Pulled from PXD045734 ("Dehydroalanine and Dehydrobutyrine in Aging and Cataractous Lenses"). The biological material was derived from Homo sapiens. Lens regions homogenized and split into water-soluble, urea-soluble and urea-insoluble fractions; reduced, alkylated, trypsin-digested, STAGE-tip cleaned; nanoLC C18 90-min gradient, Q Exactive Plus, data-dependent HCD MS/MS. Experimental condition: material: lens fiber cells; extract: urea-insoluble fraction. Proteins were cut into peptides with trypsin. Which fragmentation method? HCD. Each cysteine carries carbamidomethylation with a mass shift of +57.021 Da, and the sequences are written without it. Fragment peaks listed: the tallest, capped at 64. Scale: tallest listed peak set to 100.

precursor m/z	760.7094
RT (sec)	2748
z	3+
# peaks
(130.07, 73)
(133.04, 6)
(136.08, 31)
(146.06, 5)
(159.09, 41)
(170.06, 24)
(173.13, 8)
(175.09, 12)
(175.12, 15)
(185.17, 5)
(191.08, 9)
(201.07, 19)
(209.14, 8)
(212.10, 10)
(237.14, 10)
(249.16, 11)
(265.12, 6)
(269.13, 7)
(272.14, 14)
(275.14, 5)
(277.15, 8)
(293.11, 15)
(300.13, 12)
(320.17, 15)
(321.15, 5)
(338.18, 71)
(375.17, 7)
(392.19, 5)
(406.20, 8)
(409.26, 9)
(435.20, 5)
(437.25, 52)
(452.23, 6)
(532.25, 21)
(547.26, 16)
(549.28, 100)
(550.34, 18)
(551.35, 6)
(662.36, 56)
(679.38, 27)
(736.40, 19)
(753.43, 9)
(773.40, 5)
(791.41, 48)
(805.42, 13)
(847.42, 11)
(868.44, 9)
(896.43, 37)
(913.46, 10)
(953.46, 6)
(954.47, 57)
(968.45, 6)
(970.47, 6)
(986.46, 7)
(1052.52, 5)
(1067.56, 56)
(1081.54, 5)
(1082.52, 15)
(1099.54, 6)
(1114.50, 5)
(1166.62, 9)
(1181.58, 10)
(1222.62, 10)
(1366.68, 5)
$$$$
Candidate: SLHVLEGCW[Dioxidation]VLYELPNYR
Estimated probability: 85%
Alternatives: none
Mods: dioxidation on W9 | Formula: C104H154N26O30S | Error: +0.8 ppm | Matched intensity: 72% | Bond coverage: 14 of 17 | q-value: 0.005 | Taxon: Homo sapiens
Ion assignments: y1 175.12 | y3 452.23 | y4 549.28 | y4(2+) 275.14 | y5 662.36 | y6 791.41 | y7 954.47 | y8 1067.56 | y9 1166.62 | b3 338.18 | b4 437.25 | b5 550.34 | b6 679.38 | b7 736.40 | b8 896.43 | b9 1114.50 | y2-17 321.15 | y3-17 435.20 | y4-17 532.25 | y6-18 773.40 | y10-18 1366.68 | b3-18 320.17 | a2 173.13 | a4 409.26 | a8 868.44 | internal HV-28 209.14 | internal PN 212.10 | internal HV 237.14 | internal LY-28 249.16 | internal YE-28 265.12 | internal LY 277.15 | internal YE 293.11 | internal PNY 375.17 | internal LYE 406.20 | Imm-C(cam) 133.04 | Imm-Y 136.08 | Imm-W 159.09